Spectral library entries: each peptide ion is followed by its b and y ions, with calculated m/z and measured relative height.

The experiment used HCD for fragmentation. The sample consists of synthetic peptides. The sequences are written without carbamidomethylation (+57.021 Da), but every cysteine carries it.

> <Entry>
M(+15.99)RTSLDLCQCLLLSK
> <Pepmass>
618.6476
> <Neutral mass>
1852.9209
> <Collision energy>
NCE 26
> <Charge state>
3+
M/Z | Intensity (%) | ion
----- | ----- | -----
147.1128 | 15 | y1
234.1448 | 42 | y2
304.1438 | 2 | b2
347.2289 | 35 | y3
360.6709 | 19 | b6^2+
367.2175 | 5 | y6^2+
417.2129 | 19 | b7^2+
431.2468 | 9 | y7^2+
460.3130 | 17 | y4
492.2235 | 6 | b4
497.2282 | 9 | b8^2+
511.2621 | 30 | y8^2+
561.2575 | 5 | b9^2+
567.8041 | 8 | y9^2+
573.3970 | 18 | y5
605.3076 | 20 | b5
641.2729 | 16 | b10^2+
697.8149 | 14 | b11^2+
720.3345 | 100 | b6
733.4277 | 51 | y6
754.3569 | 9 | b12^2+
833.4186 | 73 | b7
861.4863 | 58 | y7
993.4492 | 11 | b8
1021.5169 | 40 | y8
1121.5078 | 6 | b9

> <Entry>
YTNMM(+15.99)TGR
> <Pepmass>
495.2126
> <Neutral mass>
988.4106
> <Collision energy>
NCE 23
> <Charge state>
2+
M/Z | Intensity (%) | ion
----- | ----- | -----
175.1190 | 2 | y1
232.1404 | 4 | y2
265.1183 | 42 | b2
333.1881 | 10 | y3
363.1571 | 15 | y6^2+
379.1612 | 8 | b3
413.6809 | 14 | y7^2+
480.2235 | 22 | y4
510.2017 | 3 | b4
611.2640 | 22 | y5
657.2371 | 2 | b5
725.3069 | 100 | y6
826.3546 | 27 | y7

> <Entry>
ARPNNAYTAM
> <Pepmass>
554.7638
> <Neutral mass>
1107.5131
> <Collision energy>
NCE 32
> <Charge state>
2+
M/Z | Intensity (%) | ion
----- | ----- | -----
150.0583 | 97 | y1
221.0954 | 53 | y2
228.1455 | 13 | b2
277.1457 | 12 | b5^2+
312.6642 | 27 | b6^2+
322.1431 | 7 | y3
394.1959 | 9 | b7^2+
439.2412 | 9 | b4
444.7198 | 32 | b8^2+
553.2841 | 48 | b5
624.3212 | 100 | b6
787.3846 | 72 | b7
888.4323 | 57 | b8
959.4694 | 33 | b9

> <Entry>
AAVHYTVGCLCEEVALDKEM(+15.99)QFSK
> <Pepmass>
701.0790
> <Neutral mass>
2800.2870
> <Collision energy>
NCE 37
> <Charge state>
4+
M/Z | Intensity (%) | ion
----- | ----- | -----
143.0815 | 10 | b2
147.1128 | 36 | y1
234.1448 | 69 | y2
242.1499 | 5 | b3
322.1635 | 3 | b6^2+
371.6978 | 3 | b7^2+
379.2088 | 92 | b4
381.2133 | 45 | y3
393.1786 | 4 | y6^2+
400.2085 | 14 | b8^2+
457.2260 | 17 | y7^2+
480.2238 | 11 | b9^2+
509.2718 | 18 | y4
514.7395 | 20 | y8^2+
536.7659 | 3 | b10^2+
542.2722 | 90 | b5
571.2816 | 23 | y9^2+
577.2639 | 3 | y14^3+
606.8001 | 46 | y10^2+
643.3198 | 100 | b6
668.3021 | 2 | y16^3+
720.8556 | 19 | y12^2+
742.3882 | 59 | b7
785.3498 | 44 | y6
799.4097 | 79 | b8
865.3922 | 28 | y14^2+
913.4448 | 32 | y7
921.9343 | 8 | y15^2+
959.4404 | 72 | b9
1028.4717 | 37 | y8
1030.4603 | 10 | y17^2+
1072.5244 | 16 | b10
1141.5558 | 30 | y9
1212.5929 | 37 | y10
1232.5551 | 2 | b11
1311.6613 | 11 | y11
1440.7039 | 5 | y12

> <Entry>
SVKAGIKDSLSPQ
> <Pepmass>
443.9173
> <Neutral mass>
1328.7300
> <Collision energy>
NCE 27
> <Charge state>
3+
M/Z | Intensity (%) | ion
----- | ----- | -----
147.0764 | 28 | y1
187.1077 | 15 | b2
244.1292 | 100 | y2
315.2027 | 3 | b3
331.1612 | 6 | y3
386.2398 | 8 | b4
400.2372 | 2 | b8^2+
443.2613 | 4 | b5
443.7533 | 6 | b9^2+
444.2453 | 7 | y4
500.2953 | 5 | b10^2+
531.2773 | 8 | y5
543.8113 | 20 | b11^2+
556.3453 | 12 | b6
572.3220 | 2 | y11^2+
592.3377 | 3 | b12^2+
684.4403 | 1 | b7
799.4672 | 2 | b8
886.4993 | 3 | b9
887.4833 | 1 | y8
999.5833 | 1 | b10
1086.6154 | 2 | b11

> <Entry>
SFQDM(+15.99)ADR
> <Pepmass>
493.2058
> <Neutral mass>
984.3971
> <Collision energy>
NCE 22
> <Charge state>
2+
M/Z | Intensity (%) | ion
----- | ----- | -----
175.1190 | 5 | y1
235.1077 | 41 | b2
290.1459 | 5 | y2
361.1830 | 9 | y3
363.1663 | 11 | b3
376.1556 | 70 | y6^2+
449.6898 | 18 | y7^2+
478.1932 | 4 | b4
508.2184 | 10 | y4
623.2454 | 60 | y5
625.2286 | 2 | b5
696.2657 | 1 | b6
751.3040 | 100 | y6
811.2927 | 2 | b7

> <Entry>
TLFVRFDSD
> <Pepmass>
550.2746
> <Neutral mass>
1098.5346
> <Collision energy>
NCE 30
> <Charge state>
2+
M/Z | Intensity (%) | ion
----- | ----- | -----
134.0448 | 3 | y1
215.1390 | 29 | b2
221.0768 | 5 | y2
362.2074 | 2 | b3
443.2087 | 3 | y7^2+
617.3770 | 3 | b5
639.2733 | 8 | y5
738.3417 | 20 | y6
879.4723 | 3 | b7
885.4101 | 100 | y7
966.5043 | 2 | b8
998.4942 | 2 | y8

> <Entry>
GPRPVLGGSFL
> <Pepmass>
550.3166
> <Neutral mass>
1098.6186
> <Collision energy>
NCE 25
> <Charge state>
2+
M/Z | Intensity (%) | ion
----- | ----- | -----
132.1019 | 20 | y1
279.1703 | 60 | y2
311.1826 | 13 | b3
339.2083 | 2 | b7^2+
366.2024 | 4 | y3
367.7190 | 4 | b8^2+
411.2350 | 34 | b9^2+
423.2238 | 2 | y4
480.2453 | 7 | y5
484.7693 | 38 | b10^2+
507.3038 | 15 | b5
593.3293 | 7 | y6
620.3879 | 28 | b6
677.4093 | 11 | b7
734.4308 | 19 | b8
789.4505 | 7 | y8
821.4628 | 100 | b9
968.5312 | 37 | b10

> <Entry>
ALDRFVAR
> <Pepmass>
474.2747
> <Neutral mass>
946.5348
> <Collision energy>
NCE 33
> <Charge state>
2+
M/Z | Intensity (%) | ion
----- | ----- | -----
175.1190 | 100 | y1
185.1284 | 17 | b2
246.1561 | 15 | y2
300.1554 | 5 | b3
324.7007 | 67 | y5^2+
345.2245 | 12 | y3
382.2141 | 9 | y6^2+
438.7561 | 5 | y7^2+
456.2565 | 13 | b4
492.2929 | 31 | y4
603.3250 | 13 | b5
702.3933 | 33 | b6
773.4304 | 42 | b7

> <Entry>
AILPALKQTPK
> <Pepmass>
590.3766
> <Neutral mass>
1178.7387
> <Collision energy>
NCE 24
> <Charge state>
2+
M/Z | Intensity (%) | ion
----- | ----- | -----
147.1128 | 2 | y1
185.1284 | 31 | b2
244.1656 | 6 | y2
298.2125 | 17 | b3
345.2133 | 2 | y3
393.2476 | 1 | y7^2+
441.7740 | 100 | y8^2+
466.3024 | 2 | b5
473.2718 | 2 | y4
498.3160 | 54 | y9^2+
554.8581 | 2 | y10^2+
579.3865 | 2 | b6
601.3668 | 4 | y5
714.4509 | 3 | y6
785.4880 | 5 | y7
882.5407 | 75 | y8
995.6248 | 9 | y9

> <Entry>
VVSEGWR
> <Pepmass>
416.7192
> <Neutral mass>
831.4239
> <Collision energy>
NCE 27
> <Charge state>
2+
M/Z | Intensity (%) | ion
----- | ----- | -----
175.1190 | 2 | y1
199.1441 | 15 | b2
418.2197 | 10 | y3
547.2623 | 5 | y4
634.2944 | 100 | y5
733.3628 | 15 | y6